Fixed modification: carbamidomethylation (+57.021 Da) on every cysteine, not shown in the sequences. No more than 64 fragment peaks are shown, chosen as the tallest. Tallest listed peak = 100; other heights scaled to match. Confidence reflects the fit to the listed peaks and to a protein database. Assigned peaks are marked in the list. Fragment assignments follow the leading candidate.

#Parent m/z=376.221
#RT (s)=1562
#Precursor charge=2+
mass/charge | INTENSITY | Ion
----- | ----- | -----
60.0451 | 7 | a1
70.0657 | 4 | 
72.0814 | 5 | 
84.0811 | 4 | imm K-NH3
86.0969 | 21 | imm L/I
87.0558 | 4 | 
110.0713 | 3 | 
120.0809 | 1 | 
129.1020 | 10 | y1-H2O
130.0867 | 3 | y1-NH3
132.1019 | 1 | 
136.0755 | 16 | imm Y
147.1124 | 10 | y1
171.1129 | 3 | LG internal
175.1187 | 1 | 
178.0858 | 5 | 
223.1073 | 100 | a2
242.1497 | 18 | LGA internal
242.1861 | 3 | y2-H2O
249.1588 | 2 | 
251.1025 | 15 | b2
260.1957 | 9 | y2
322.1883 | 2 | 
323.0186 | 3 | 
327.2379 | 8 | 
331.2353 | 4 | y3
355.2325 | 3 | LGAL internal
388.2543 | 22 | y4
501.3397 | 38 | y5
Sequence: SYLGALK (confidence 99%)
Modified residues: none | Calculated mass: 750.4276 Da | Explained intensity: 88% | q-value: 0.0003 | Source protein: MPN domain-containing protein (SMACR_02111, A0A8S8ZKF6) | Protein positions: 113-119 | Taxon: Sordaria macrospora | Observed mass: 750.427 Da

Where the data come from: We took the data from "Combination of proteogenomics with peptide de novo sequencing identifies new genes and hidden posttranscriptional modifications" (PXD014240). The sample was taken from Sordaria macrospora. Recorded for this sample: strain: R19027 (wild type); genotype: wild type; genome: PRJNA391581; material: mycelium; time: 7 days; medium: BMM liquid medium; method: trypsin digestion, pH 8. The protein sample was treated with trypsin for digestion.